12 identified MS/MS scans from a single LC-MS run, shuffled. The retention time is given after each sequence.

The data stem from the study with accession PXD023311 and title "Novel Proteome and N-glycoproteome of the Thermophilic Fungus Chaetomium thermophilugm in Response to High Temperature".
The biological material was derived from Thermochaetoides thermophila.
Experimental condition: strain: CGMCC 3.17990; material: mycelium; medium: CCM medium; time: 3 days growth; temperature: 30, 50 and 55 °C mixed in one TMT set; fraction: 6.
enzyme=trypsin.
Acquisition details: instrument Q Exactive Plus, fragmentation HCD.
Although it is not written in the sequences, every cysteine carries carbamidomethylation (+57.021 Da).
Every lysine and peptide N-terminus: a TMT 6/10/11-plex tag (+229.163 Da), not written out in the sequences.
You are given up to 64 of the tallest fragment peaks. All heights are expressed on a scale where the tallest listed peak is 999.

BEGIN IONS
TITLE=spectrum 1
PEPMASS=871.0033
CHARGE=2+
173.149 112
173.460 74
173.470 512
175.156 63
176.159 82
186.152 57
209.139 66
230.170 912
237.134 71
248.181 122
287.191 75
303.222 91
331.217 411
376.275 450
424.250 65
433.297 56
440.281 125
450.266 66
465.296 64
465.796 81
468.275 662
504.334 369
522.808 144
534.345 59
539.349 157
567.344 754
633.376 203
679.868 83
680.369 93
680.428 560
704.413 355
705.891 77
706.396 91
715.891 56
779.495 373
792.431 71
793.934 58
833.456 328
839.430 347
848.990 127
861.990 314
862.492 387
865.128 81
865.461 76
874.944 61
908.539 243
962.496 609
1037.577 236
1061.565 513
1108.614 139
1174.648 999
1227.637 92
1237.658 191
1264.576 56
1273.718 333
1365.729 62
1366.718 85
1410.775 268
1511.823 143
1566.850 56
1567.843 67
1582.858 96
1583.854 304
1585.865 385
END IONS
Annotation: 376.275 y_1 +K; 504.334 y_2 +Q; 633.376 y_3 +E; 704.413 y_4 +A; 833.456 y_5 +E; 962.496 y_6 +E; 1061.565 y_7 +V; 1174.648 y_8 +L; 1273.718 y_9 +V; 1410.775 y_10 +H; 705.891 y_10++; 331.217 b_1 +T; 468.275 b_2 +H; 567.344 b_3 +V; 680.428 b_4 +L; 779.495 b_5 +V; 908.539 b_6 +E; 1037.577 b_7 +E; 1108.614 b_8 +A; 1237.658 b_9 +E; 1365.729 b_10 +Q; 450.266 b_2-H2O; 303.222 a_1; 440.281 a_2; 539.349 a_3; 861.990 prec-H2O++; 209.139 int(HV-CO); 237.134 int(HV); 230.170 intact tag; 706.396 y_10++ isotope; 862.492 prec-H2O++ isotope
Candidate: THVLVEEAEQK (confidence 90%)
Recorded at 15.7 min

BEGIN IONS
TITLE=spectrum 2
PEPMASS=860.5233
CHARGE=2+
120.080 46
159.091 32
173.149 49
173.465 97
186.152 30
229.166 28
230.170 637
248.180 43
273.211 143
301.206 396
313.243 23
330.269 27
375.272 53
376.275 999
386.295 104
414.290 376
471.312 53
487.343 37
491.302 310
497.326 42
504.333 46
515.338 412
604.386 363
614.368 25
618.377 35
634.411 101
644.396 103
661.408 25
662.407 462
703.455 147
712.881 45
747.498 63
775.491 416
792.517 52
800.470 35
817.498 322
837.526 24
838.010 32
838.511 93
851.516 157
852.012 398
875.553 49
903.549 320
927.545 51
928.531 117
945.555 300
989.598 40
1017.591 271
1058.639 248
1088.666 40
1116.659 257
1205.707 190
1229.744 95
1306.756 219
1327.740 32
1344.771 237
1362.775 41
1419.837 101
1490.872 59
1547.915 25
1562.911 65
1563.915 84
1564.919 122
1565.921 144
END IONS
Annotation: 376.275 y_1 +K; 491.302 y_2 +D; 604.386 y_3 +I; 703.455 y_4 +V; 817.498 y_5 +N; 945.555 y_6 +Q; 1058.639 y_7 +L; 1205.707 y_8 +F; 1306.756 y_9 +T; 1419.837 y_10 +L; 301.206 b_1 +A; 414.290 b_2 +L; 515.338 b_3 +T; 662.407 b_4 +F; 775.491 b_5 +L; 903.549 b_6 +Q; 1017.591 b_7 +N; 1116.659 b_8 +V; 1229.744 b_9 +I; 1344.771 b_10 +D; 800.470 y_5-NH3; 927.545 y_6-H2O; 928.531 y_6-NH3; 497.326 b_3-H2O; 644.396 b_4-H2O; 1327.740 b_10-NH3; 273.211 a_1; 386.295 a_2; 487.343 a_3; 634.411 a_4; 747.498 a_5; 875.553 a_6; 989.598 a_7; 1088.666 a_8; 851.516 prec-H2O++; 852.012 prec-NH3++; 120.080 imm(F); 230.170 intact tag
Candidate: ALTFLQNVIDK (confidence 99%)
Recorded at 34.3 min

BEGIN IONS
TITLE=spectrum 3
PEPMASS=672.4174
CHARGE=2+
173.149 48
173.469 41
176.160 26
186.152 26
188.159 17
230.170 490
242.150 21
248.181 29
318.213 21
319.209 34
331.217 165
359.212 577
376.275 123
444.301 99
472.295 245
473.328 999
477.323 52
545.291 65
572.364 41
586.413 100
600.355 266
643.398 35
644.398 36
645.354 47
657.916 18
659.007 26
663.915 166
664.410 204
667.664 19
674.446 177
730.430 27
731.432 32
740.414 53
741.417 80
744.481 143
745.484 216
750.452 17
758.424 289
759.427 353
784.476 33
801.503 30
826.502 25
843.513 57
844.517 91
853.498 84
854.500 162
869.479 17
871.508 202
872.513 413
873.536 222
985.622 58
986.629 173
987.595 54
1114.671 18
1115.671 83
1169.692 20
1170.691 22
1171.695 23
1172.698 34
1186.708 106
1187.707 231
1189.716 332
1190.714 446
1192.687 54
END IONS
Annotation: 376.275 y_1 +K; 473.328 y_2 +P; 586.413 y_3 +L; 744.481 y_5 +AS; 985.622 y_7 +IQ; 359.212 b_1 +E; 472.295 b_2 +I; 600.355 b_3 +Q; 758.424 b_5 +AS; 871.508 b_6 +L; 740.414 b_5-H2O; 853.498 b_6-H2O; 331.217 a_1; 444.301 a_2; 572.364 a_3; 730.430 a_5; 843.513 a_6; 242.150 int(IQ); 230.170 intact tag
Candidate: EIQASLPK (confidence 99%)
Recorded at 18.7 min

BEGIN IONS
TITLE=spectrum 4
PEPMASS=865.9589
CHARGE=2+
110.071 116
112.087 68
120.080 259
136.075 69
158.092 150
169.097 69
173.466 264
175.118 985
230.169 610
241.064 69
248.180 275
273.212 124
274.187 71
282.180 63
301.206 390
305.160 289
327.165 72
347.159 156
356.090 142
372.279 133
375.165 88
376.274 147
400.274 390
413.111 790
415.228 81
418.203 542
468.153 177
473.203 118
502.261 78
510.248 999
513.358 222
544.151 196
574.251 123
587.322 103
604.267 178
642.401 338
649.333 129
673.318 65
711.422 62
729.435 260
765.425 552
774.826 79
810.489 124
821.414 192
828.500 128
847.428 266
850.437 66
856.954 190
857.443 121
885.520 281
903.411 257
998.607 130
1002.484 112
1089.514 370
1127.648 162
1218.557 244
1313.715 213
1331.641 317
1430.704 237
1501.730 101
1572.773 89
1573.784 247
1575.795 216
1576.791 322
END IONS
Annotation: 175.118 y_1 +R; 418.203 y_3 +NE; 604.267 y_5 +AD; 903.411 y_8 +GIE; 1002.484 y_9 +V; 1089.514 y_10 +S; 1218.557 y_11 +E; 1331.641 y_12 +L; 1430.704 y_13 +V; 301.206 b_1 +A; 400.274 b_2 +V; 513.358 b_3 +L; 642.401 b_4 +E; 729.435 b_5 +S; 828.500 b_6 +V; 885.520 b_7 +G; 998.607 b_8 +I; 1127.648 b_9 +E; 1313.715 b_11 +AD; 158.092 y_1-NH3; 711.422 b_5-H2O; 810.489 b_6-H2O; 273.212 a_1; 372.279 a_2; 856.954 prec-H2O++; 857.443 prec-NH3++; 112.087 imm(R-NH3); 230.169 intact tag
Candidate: AVLESVGIEADNER (confidence 99%)
Recorded at 22.6 min

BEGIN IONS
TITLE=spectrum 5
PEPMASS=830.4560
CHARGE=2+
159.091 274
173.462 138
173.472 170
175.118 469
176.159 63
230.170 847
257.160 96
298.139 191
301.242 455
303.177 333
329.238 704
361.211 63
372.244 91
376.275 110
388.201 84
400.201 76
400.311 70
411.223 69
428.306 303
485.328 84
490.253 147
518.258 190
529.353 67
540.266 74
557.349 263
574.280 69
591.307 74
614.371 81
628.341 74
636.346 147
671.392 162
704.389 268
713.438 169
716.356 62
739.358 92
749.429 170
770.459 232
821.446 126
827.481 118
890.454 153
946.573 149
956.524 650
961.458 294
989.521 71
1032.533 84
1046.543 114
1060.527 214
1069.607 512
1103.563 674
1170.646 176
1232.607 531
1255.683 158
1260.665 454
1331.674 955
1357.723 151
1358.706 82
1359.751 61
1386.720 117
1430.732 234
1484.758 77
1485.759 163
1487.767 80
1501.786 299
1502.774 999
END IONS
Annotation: 175.118 y_1 +R; 591.307 y_4 +WMV; 704.389 y_5 +I; 890.454 y_7 +GE; 989.521 y_8 +V; 1046.543 y_9 +G; 1103.563 y_10 +G; 1232.607 y_11 +E; 1331.674 y_12 +V; 329.238 b_1 +V; 428.306 b_2 +V; 557.349 b_3 +E; 614.371 b_4 +G; 671.392 b_5 +G; 770.459 b_6 +V; 827.481 b_7 +G; 956.524 b_8 +E; 1069.607 b_9 +I; 1255.683 b_10 +W; 1386.720 b_11 +M; 257.160 y_2-NH3; 388.201 y_3-NH3; 574.280 y_4-NH3; 301.242 a_1; 400.311 a_2; 529.353 a_3; 821.446 prec-H2O++; 159.091 imm(W); 230.170 intact tag
Candidate: VVEGGVGEIWMVR (confidence 99%)
Recorded at 30.4 min

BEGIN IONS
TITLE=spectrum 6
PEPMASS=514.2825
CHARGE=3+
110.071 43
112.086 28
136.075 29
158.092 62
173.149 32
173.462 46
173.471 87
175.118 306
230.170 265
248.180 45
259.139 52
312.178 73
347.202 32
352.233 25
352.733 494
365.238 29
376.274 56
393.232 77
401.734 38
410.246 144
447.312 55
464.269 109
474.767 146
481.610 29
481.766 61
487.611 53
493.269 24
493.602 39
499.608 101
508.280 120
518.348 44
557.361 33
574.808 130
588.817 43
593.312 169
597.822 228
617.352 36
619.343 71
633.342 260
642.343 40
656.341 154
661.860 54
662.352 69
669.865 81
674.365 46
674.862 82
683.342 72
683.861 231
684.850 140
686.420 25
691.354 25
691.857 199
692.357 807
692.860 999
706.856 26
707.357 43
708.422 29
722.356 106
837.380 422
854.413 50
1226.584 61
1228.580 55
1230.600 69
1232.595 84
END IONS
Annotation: 175.118 y_1 +R; 347.202 y_3 +AT; 352.733 y_4++ +K; 410.246 y_5++ +D; 474.767 y_6++ +E; 574.808 y_8++ +AE; 393.232 b_1 +Y; 464.269 b_2 +A; 593.312 b_3 +E; 722.356 b_4 +E; 837.380 b_5 +D; 597.822 b_6++ +K; 633.342 b_7++ +A; 683.861 b_8++ +T; 158.092 y_1-NH3; 259.139 y_2-NH3; 401.734 y_5-NH3++; 588.817 b_6-H2O++; 674.862 b_8-H2O++; 365.238 a_1; 508.280 prec-H2O+++; 112.086 imm(R-NH3); 136.075 imm(Y); 230.170 intact tag
Candidate: YAEEDKATR (confidence 99%)
Recorded at 9.4 min

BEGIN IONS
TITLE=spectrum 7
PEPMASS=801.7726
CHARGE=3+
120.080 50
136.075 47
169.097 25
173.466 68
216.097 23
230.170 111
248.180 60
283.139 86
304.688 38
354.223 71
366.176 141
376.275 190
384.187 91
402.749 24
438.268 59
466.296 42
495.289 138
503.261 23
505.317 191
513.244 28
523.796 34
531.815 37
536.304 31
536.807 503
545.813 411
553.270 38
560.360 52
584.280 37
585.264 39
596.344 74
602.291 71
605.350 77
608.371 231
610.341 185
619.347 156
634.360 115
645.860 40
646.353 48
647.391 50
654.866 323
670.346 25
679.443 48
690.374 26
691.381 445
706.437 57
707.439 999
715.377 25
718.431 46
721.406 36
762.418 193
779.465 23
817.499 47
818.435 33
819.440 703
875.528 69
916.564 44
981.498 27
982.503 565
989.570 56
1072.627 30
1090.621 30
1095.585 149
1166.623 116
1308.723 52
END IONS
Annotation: 376.275 y_1 +K; 505.317 y_2 +E; 634.360 y_3 +E; 691.381 y_4 +G; 762.418 y_5 +A; 819.440 y_6 +G; 982.503 y_7 +Y; 1095.585 y_8 +I; 1166.623 y_9 +A; 466.296 b_2 +VH; 608.371 b_4 +AA; 304.688 b_4++; 707.439 b_5 +V; 354.223 b_5++; 402.749 b_6++ +P; 875.528 b_7 +A; 438.268 b_7++; 989.570 b_8 +N; 495.289 b_8++; 1090.621 b_9 +T; 545.813 b_9++; 619.347 b_10++ +F; 1308.723 b_11 +A; 654.866 b_11++; 536.807 b_9-H2O++; 610.341 b_10-H2O++; 645.860 b_11-H2O++; 646.353 b_11-NH3++; 679.443 a_5; 169.097 int(PA); 216.097 int(NT); 283.139 int(PAN); 384.187 int(PANT); 602.291 int(PANTFA); 120.080 imm(F); 136.075 imm(Y); 230.170 intact tag
Candidate: VHAAVPANTFAIYGAGEEK (confidence 99%)
Recorded at 22.2 min

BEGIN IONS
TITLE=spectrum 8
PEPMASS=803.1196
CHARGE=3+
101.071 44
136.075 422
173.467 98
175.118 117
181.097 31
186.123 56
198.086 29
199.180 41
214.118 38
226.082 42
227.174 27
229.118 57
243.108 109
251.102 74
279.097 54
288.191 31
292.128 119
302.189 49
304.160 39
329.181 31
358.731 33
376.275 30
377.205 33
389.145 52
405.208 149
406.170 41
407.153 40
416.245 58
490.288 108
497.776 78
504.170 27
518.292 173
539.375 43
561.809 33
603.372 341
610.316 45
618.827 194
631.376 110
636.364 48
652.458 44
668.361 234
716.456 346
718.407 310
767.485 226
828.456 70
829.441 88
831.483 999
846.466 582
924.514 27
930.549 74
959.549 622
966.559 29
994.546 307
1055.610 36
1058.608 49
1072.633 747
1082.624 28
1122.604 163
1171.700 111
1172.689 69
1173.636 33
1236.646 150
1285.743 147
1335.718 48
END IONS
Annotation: 175.118 y_1 +R; 304.160 y_2 +E; 405.208 y_3 +T; 518.292 y_4 +L; 631.376 y_5 +I; 718.407 y_6 +S; 846.466 y_7 +Q; 959.549 y_8 +I; 1072.633 y_9 +L; 1171.700 y_10 +V; 1285.743 y_11 +N; 377.205 b_1 +M[+15.9949]; 490.288 b_2 +L; 603.372 b_3 +L; 716.456 b_4 +L; 831.483 b_5 +D; 994.546 b_6 +Y; 1122.604 b_7 +Q; 1236.646 b_8 +N; 1335.718 b_9 +V; 828.456 y_7-H2O; 829.441 y_7-NH3; 1055.610 y_9-NH3; 539.375 b_3-CH4SO; 652.458 b_4-CH4SO; 767.485 b_5-CH4SO; 930.549 b_6-CH4SO; 1058.608 b_7-CH4SO; 186.123 int(NV-CO); 199.180 int(LL-CO); 214.118 int(NV); 227.174 int(LL); 229.118 int(LD); 243.108 int(QN); 251.102 int(DY-CO); 279.097 int(DY); 292.128 int(YQ); 329.181 int(IQS); 406.170 int(YQN); 407.153 int(DYQ); 101.071 imm(Q); 136.075 imm(Y)
Candidate: M[+15.9949]LLLDYQNVLIQSILTER (confidence 99%)
Recorded at 36.5 min

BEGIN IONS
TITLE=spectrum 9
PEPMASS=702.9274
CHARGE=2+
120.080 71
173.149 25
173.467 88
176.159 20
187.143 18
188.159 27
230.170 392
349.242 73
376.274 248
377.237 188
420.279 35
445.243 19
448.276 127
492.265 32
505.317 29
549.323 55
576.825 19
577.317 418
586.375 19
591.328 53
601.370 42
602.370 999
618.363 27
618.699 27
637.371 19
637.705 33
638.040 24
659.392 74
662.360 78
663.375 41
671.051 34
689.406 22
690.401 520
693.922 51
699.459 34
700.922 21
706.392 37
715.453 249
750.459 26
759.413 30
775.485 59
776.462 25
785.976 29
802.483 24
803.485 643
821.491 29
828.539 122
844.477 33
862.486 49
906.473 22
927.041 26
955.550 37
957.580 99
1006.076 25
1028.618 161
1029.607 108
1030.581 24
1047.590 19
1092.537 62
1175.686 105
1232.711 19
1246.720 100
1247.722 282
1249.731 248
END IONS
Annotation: 376.274 y_1 +K; 505.317 y_2 +E; 602.370 y_3 +P; 715.453 y_4 +L; 828.539 y_5 +L; 957.580 y_6 +E; 1028.618 y_7 +A; 377.237 b_1 +F; 448.276 b_2 +A; 577.317 b_3 +E; 690.401 b_4 +L; 803.485 b_5 +L; 349.242 a_1; 420.279 a_2; 549.323 a_3; 775.485 a_5; 693.922 prec-H2O++; 120.080 imm(F); 230.170 intact tag
Candidate: FAELLPEK (confidence 99%)
Recorded at 28.3 min

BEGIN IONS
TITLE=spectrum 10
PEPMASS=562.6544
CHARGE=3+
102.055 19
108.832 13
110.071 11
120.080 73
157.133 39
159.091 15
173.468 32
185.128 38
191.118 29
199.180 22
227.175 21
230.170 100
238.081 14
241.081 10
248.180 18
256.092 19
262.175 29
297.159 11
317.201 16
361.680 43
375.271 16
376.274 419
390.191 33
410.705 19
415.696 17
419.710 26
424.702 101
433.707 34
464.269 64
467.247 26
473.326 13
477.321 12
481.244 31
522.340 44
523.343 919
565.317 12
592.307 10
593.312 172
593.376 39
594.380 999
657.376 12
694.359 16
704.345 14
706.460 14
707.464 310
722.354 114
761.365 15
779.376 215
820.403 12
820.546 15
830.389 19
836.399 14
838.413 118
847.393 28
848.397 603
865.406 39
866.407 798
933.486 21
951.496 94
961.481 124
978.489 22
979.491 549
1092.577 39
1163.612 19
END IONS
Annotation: 376.274 y_1 +K; 523.343 y_2 +F; 262.175 y_2++; 594.380 y_3 +A; 707.464 y_4 +L; 820.546 y_5 +L; 317.201 b_1 +S; 464.269 b_2 +F; 593.312 b_3 +E; 722.354 b_4 +E; 779.376 b_5 +G; 866.407 b_6 +S; 979.491 b_7 +L; 1092.577 b_8 +L; 1163.612 b_9 +A; 704.345 b_4-H2O; 761.365 b_5-H2O; 848.397 b_6-H2O; 961.481 b_7-H2O; 565.317 a_3; 694.359 a_4; 838.413 a_6; 951.496 a_7; 157.133 int(LA-CO); 185.128 int(LA); 199.180 int(LL-CO); 227.175 int(LL); 102.055 imm(E); 120.080 imm(F); 230.170 intact tag
Candidate: SFEEGSLLAFK (confidence 99%)
Recorded at 30.6 min

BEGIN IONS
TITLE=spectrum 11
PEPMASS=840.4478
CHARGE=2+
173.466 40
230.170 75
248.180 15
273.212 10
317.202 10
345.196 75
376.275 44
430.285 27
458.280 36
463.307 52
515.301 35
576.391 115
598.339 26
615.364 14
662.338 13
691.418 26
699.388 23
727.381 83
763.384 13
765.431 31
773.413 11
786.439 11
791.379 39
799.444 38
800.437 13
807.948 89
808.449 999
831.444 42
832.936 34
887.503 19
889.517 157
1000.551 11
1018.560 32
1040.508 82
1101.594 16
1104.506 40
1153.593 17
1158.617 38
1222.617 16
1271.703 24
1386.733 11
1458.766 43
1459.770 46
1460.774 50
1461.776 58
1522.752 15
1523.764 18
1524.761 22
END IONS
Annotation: 376.275 y_1 +K; 463.307 y_2 +S; 576.391 y_3 +I; 691.418 y_4 +D; 889.517 y_6 +PT; 1018.560 y_7 +E; 1222.617 y_9 +GM[+15.9949]; 345.196 b_1 +D; 458.280 b_2 +L; 515.301 b_3 +G; 662.338 b_4 +M[+15.9949]; 791.379 b_5 +E; 1104.506 b_8 +PTD; 1000.551 y_7-H2O; 1101.594 y_8-CH4SO; 1158.617 y_9-CH4SO; 1271.703 y_10-CH4SO; 598.339 b_4-CH4SO; 727.381 b_5-CH4SO; 1040.508 b_8-CH4SO; 1153.593 b_9-CH4SO; 317.202 a_1; 430.285 a_2; 763.384 a_5; 808.449 prec-CH4SO++; 831.444 prec-H2O++; 230.170 intact tag
Candidate: DLGM[+15.9949]EPTDISK (confidence 99%)
Recorded at 17.4 min

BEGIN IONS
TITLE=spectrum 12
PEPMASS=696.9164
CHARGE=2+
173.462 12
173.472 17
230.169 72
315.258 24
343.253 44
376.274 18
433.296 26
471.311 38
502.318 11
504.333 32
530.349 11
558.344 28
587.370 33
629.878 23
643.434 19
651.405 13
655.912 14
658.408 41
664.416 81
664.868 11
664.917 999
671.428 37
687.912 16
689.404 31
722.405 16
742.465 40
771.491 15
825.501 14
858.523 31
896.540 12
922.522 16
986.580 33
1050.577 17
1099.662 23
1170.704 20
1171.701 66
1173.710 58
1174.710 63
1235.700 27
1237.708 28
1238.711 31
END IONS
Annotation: 376.274 y_1 +K; 433.296 y_2 +G; 504.333 y_3 +A; 722.405 y_5 +AM[+15.9949]; 922.522 y_7 +SL; 1050.577 y_8 +Q; 343.253 b_1 +L; 471.311 b_2 +Q; 558.344 b_3 +S; 671.428 b_4 +L; 742.465 b_5 +A; 587.370 y_4-CH4SO; 658.408 y_5-CH4SO; 771.491 y_6-CH4SO; 858.523 y_7-CH4SO; 986.580 y_8-CH4SO; 825.501 b_6-CH4SO; 896.540 b_7-CH4SO; 315.258 a_1; 530.349 a_3; 643.434 a_4; 664.917 prec-CH4SO++; 687.912 prec-H2O++; 230.169 intact tag
Candidate: LQSLAM[+15.9949]AGK (confidence 99%)
Recorded at 19.9 min